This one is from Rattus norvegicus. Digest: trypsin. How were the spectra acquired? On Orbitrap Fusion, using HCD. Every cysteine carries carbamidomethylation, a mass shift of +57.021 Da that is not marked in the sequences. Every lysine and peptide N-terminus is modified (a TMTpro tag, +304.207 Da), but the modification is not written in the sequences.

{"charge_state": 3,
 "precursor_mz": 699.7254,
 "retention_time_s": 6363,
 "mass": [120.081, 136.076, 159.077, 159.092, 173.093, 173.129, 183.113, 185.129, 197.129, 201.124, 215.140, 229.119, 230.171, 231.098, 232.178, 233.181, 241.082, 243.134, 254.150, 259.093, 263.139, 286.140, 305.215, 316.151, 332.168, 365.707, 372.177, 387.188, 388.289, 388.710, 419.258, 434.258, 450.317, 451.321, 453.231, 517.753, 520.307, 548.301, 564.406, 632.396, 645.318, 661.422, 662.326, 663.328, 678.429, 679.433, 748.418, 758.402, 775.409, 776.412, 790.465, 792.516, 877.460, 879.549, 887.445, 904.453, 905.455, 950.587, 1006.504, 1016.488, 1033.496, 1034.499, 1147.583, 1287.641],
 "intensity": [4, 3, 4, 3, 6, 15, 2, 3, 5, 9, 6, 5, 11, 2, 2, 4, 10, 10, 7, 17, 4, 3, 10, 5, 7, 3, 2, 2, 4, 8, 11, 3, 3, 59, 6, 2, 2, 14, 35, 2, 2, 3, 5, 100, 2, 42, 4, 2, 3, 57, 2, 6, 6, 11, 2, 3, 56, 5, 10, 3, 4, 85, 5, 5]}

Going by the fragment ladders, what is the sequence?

Precursor neutral mass is 2096.154 Da (m/z 699.7254, charge state 3+).

y series read C-terminus first; origin at water plus a proton (19.018):
y1 451.321: +432.303 = K(+304.21)
y2 564.406: +113.085 = L/I
y3 679.433: +115.027 = D
y4 792.516: +113.083 = L/I
y5 879.549: +87.033 = S
y6 950.587: +71.038 = A
Last y ion to MH+: 1146.57 = a gap that this step does not resolve

b series, N-terminal residue first, counted from a proton (1.007):
b1 419.258: +418.251 = N with the terminal +304.21
b2 548.301: +129.043 = E
b3 663.328: +115.027 = D
b4 776.412: +113.084 = L/I
b5 905.455: +129.043 = E
b6 1034.499: +129.044 = E
b7 1147.583: +113.084 = L/I

Answer: the peptide is NEDLEEIASIDLK, with calculated mass 2096.150 Da. Telling L from I takes more than these masses.

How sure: 0.99
Interpreted peaks:
| m/z | ion |
|---|---|
| 159.077 | int. AS |
| 173.129 | int. SI-CO |
| 183.113 | int. SI-H2O |
| 185.129 | int. IA |
| 201.124 | int. SI |
| 215.140 | int. LE-CO |
| 229.119 | int. DL |
| 231.098 | int. EE-CO |
| 241.082 | int. EE-H2O |
| 243.134 | int. LE |
| 259.093 | int. EE |
| 305.215 | cleaved tag |
| 316.151 | int. SID |
| 372.177 | int. LEE |
| 387.188 | int. ASID |
| 419.258 | b_1 |
| 451.321 | y_1 |
| 520.307 | a_2 |
| 548.301 | b_2 |
| 564.406 | y_2 |
| 645.318 | b_3-H2O |
| 661.422 | y_3-H2O |
| 663.328 | b_3 |
| 679.433 | y_3 |
| 748.418 | a_4 |
| 758.402 | b_4-H2O |
| 776.412 | b_4 |
| 792.516 | y_4 |
| 877.460 | a_5 |
| 879.549 | y_5 |
| 887.445 | b_5-H2O |
| 905.455 | b_5 |
| 950.587 | y_6 |
| 1006.504 | a_6 |
| 1016.488 | b_6-H2O |
| 1034.499 | b_6 |
| 1147.583 | b_7 |
| 1287.641 | b_9-H2O |